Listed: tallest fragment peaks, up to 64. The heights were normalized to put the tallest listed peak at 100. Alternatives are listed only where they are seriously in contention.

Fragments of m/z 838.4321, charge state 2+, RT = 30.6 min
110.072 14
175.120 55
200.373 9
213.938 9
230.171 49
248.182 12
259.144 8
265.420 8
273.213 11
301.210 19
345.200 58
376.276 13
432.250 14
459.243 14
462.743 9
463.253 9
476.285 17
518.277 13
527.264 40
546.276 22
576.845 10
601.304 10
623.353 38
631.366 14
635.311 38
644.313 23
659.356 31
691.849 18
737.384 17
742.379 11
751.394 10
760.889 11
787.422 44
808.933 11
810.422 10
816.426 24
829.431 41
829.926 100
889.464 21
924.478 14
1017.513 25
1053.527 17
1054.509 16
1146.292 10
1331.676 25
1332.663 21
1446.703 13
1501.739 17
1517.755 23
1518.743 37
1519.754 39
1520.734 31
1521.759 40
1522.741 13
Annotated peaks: 175.12 (y1+) | 476.29 (y4+) | 623.35 (y5+) | 889.46 (y7+) | 1017.51 (y8+) | 1331.68 (y11+) | 345.20 (b1+) | 459.24 (b2+) | 546.28 (b3+) | 659.36 (b4+) | 787.42 (b5+) | 924.48 (b6+) | 462.74 (b6++) | 1053.53 (b7+) | 527.26 (b7++) | 644.31 (b9++) | 1501.74 (b11+) | 259.14 (y2-NH3+) | 635.31 (b9-H2O++) | 691.85 (b10-H2O++) | 742.38 (b11-H2O++) | 518.28 (a3+) | 631.37 (a4+) | 829.43 (precursor-H2O++) | 829.93 (precursor-NH3++) | 110.07 (imm H) | 230.17 (whole tag)
Ranking:
* [TMT6plex]-DNSIQHEFSLTR (near certain)
Elemental formula: C69[13C]4H115N20[15N]O24
Monoisotopic mass: 1674.8528 Da
Precursor error: -1.9 ppm
Matched intensity: 63%
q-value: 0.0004
Taxon: Mus musculus
Residues the ladder does not order: L10-T11

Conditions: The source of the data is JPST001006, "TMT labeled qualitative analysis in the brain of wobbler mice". The biological source of the sample is Mus musculus. The sample: material: brain; tmt mix: wobbler and wild type; fraction: 5. Proteins were subjected to digestion with trypsin. Mass spectrometer used: Q Exactive.